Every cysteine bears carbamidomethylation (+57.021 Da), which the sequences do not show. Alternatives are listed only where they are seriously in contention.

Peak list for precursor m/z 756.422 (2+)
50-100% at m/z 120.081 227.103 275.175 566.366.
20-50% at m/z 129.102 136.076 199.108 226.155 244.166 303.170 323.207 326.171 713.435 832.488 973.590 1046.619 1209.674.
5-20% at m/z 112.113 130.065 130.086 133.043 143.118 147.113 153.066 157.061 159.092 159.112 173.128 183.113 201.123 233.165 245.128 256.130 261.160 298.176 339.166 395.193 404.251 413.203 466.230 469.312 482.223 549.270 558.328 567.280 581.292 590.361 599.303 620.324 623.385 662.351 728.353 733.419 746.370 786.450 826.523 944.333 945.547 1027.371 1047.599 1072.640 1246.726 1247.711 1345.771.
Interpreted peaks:
ion	m/z
y1 +K	147.113
y3 +KE	404.251
y5 +TD	620.324
y6 +I	733.419
y7 +V	832.488
y8 +L	945.547
y9 +T	1046.619
y10 +Y	1209.674
b2 +[+26.0157]-YL	303.170
b3 +Y	466.230
b4 +T	567.280
y1-H2O	129.102
y1-NH3	130.086
b4-H2O	549.270
b5-H2O	662.351
a2	275.175
imm Y	136.076
Top candidate: [+26.0157]-YLYTLVITDKEK (confidence 0.75)
Precursor neutral mass: 1510.829 Da

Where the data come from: Source species: Mus musculus. Proteins were proteolysed with trypsin. Fragmentation: HCD; instrument: Q Exactive HF.